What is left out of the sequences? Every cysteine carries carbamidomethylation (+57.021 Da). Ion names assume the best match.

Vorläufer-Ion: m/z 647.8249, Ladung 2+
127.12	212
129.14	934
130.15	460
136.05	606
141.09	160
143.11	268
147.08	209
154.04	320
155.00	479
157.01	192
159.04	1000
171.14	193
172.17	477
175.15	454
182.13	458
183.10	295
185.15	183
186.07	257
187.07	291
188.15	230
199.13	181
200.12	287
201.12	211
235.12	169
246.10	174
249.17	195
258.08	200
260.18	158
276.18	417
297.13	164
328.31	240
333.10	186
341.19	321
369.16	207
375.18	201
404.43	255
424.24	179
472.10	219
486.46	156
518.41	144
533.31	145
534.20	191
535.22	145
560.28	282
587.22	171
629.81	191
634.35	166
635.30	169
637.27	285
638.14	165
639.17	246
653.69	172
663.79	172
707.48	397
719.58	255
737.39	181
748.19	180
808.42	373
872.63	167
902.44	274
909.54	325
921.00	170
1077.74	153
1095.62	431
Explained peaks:
147.08,y1 +K
276.18,y2 +E
375.18,y3 +V
560.28,y5 +AN
707.48,y6 +F
808.42,y7 +T
909.54,y8 +T
1095.62,y9 +W
200.12,b2 +QA
129.14,y1-H2O
182.13,b2-H2O
369.16,b3-NH3
902.44,b8-H2O
172.17,a2
159.04,imm W
Best match: QAWTTFANVEK [0.99]
Modified residues: none | Molecular formula: C59H87N15O18 | Theoretical neutral mass: 1293.6354 Da | Mass error: -0.1 ppm | Explained intensity: 36% | Backbone bonds with an ion: 8 of 10 | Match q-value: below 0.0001 | Protein: Aminopeptidase N (MSMEI_4573, I7FI17) | Location: 345-355 | Species: Mycolicibacterium smegmatis | Neutral mass: 1293.635 Da

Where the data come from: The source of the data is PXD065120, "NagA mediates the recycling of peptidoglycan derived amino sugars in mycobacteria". The sample was taken from Mycolicibacterium smegmatis. Digestion: trypsin. Note that the instrument was Orbitrap Fusion. Low-resolution MS/MS; allow 0.5 m/z on fragment masses.